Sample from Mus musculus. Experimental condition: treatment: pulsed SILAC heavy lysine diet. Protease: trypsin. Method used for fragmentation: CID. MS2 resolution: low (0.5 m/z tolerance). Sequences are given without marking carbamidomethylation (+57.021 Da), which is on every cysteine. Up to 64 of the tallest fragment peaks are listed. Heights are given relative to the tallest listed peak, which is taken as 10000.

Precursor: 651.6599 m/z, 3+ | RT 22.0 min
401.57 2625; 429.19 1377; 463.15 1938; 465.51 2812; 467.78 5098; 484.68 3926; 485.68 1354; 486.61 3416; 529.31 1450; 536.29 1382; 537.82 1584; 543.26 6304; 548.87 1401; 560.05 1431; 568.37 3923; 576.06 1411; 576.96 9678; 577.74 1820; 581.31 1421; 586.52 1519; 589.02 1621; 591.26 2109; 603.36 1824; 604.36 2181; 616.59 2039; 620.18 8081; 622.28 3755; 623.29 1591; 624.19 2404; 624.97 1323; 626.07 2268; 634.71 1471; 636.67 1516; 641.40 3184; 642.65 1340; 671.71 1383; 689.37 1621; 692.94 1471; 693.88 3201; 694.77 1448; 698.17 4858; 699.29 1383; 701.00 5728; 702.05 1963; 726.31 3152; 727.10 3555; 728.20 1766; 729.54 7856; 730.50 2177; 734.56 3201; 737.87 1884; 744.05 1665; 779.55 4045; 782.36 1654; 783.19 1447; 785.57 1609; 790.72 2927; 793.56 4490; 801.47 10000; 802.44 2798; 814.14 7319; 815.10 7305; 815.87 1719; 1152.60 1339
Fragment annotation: 463.15 y5+, 465.51 y9++, 484.68 b9++, 576.96 b11++, 586.52 y12++, 591.26 y6+, 622.28 y13++, 734.56 y15++, 782.36 b7+, 801.47 y8+, 802.44 y8+ 13C, 1152.60 b11+
Ranking: {"NSRQPQAGQGQPLQSGSGR": 0.99}
Precursor error: +0.3 ppm
Cleavages seen: 8 of 18
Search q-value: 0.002
From protein: Filaggrin family member 2 (Flg2, A0AAA9WWH7)
Species: Mus musculus
Measured neutral mass: 1951.958 Da
Peptide ends: one end was not made by the enzyme
Residues the ladder does not order: N1-Q4, P5-Q6, G8-Q9, P12-L13, S15-R19